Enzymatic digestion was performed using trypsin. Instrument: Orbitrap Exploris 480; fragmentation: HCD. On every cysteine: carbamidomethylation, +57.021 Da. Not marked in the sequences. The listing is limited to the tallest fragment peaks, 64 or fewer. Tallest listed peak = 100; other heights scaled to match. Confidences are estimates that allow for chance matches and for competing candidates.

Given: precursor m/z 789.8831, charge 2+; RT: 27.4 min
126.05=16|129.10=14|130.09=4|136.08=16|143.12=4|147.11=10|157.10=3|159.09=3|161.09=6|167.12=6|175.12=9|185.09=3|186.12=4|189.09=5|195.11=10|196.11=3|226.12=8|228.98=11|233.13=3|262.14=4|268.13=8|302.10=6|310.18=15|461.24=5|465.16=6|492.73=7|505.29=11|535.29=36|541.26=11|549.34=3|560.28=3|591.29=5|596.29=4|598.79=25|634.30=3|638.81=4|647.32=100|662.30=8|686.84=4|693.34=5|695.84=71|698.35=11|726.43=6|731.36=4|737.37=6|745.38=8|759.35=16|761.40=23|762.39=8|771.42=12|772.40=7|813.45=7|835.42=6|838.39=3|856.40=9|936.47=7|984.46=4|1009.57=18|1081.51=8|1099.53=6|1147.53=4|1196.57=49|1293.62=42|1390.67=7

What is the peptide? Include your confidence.
1) TSPPPYTHYPQYK, probability 99%

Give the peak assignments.
147.11 -> y1+, 310.18 -> y2+, 535.29 -> y4+, 698.35 -> y5+, 835.42 -> y6+, 936.47 -> y7+, 1099.53 -> y8+, 1196.57 -> y9+, 598.79 -> y9++, 1293.62 -> y10+, 647.32 -> y10++, 1390.67 -> y11+, 695.84 -> y11++, 189.09 -> b2+, 129.10 -> y1-H2O+, 130.09 -> y1-NH3+, 1081.51 -> y8-H2O+, 541.26 -> y8-H2O++, 638.81 -> y10-NH3++, 686.84 -> y11-H2O++, 268.13 -> b3-H2O+, 161.09 -> a2+, 157.10 -> internal SP-CO, 167.12 -> internal PP-CO, 185.09 -> internal SP, 195.11 -> internal PP, 226.12 -> internal PQ, 596.29 -> internal PPYTH, 662.30 -> internal PYTHY, 693.34 -> internal PPPYTH, 759.35 -> internal PPYTHY, 136.08 -> imm(Y)

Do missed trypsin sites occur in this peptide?
It has none.